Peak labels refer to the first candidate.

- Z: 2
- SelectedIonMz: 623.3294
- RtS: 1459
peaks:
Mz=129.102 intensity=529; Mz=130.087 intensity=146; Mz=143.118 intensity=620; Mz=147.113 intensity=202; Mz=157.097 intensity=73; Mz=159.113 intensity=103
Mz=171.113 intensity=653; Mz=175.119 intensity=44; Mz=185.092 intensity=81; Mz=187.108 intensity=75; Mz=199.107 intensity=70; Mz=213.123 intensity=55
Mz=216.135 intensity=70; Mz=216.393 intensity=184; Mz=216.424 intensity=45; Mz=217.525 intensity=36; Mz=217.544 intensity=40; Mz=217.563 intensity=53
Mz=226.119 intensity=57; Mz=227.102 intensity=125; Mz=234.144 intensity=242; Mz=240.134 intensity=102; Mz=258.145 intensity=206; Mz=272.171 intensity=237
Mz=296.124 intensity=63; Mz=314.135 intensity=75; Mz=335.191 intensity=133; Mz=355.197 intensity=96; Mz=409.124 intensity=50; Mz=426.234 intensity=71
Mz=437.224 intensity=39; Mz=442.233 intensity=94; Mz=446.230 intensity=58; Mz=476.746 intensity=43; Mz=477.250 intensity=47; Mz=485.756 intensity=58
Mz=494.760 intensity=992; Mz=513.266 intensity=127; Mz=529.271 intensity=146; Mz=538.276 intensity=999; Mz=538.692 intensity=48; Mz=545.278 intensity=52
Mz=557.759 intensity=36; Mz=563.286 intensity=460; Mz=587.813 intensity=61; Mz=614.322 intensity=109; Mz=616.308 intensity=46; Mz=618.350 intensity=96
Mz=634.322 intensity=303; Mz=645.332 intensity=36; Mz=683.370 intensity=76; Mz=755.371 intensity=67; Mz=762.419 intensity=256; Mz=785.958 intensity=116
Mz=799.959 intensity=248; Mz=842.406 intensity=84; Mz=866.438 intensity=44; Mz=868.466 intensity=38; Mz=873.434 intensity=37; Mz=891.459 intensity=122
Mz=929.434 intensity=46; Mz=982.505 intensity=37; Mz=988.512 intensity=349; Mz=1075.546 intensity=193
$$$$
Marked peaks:
147.113	y1
234.144	y2
335.191	y3
563.286	y5
634.322	y6
762.419	y7
891.459	y8
446.230	y8^2
988.512	y9
494.760	y9^2
1075.546	y10
538.276	y10^2
587.813	y11^2
171.113	b2
258.145	b3
355.197	b4
683.370	b7
129.102	y1-H2O
130.087	y1-NH3
216.135	y2-H2O
545.278	y5-H2O
616.308	y6-H2O
437.224	y8-H2O^2
485.756	y9-H2O^2
529.271	y10-H2O^2
240.134	b3-H2O
143.118	a2
614.322	precursor-H2O^2
157.097	internal SP-CO
159.113	internal VS-CO
185.092	internal SP
187.108	internal VS
199.107	internal PE-CO
227.102	internal PE
296.124	internal SPE-H2O
314.135	internal SPE
426.234	internal PEKA
442.233	internal SPEK
Rank 1: AVSPEKAPMTSK
ID confidence: 99%
Other contenders: none
Mods: none | Chemical formula: C53H92N14O18S | Theoretical neutral mass: 1244.6435 Da | Precursor error: +0.6 ppm | Explained intensity: 81% | Bond coverage: 10 of 11 | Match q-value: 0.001 | Species: Mus musculus | Observed mass: 1244.644 Da | Cleavage: one end was not made by the enzyme | Order not shown by the fragments: P8-M9

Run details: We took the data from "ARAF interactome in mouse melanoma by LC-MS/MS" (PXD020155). This sample is of Mus musculus origin. The sample: strain: NRAS-mutated mouse melanoma cells; material: cultured melanoma cells; medium: HAM F-12 with 10% fetal bovine serum; extract: anti-ARAF immunoprecipitation, on-bead tryptic digest. Proteolysis was carried out with trypsin. MS/MS on Q Exactive HF-X, fragmentation by HCD.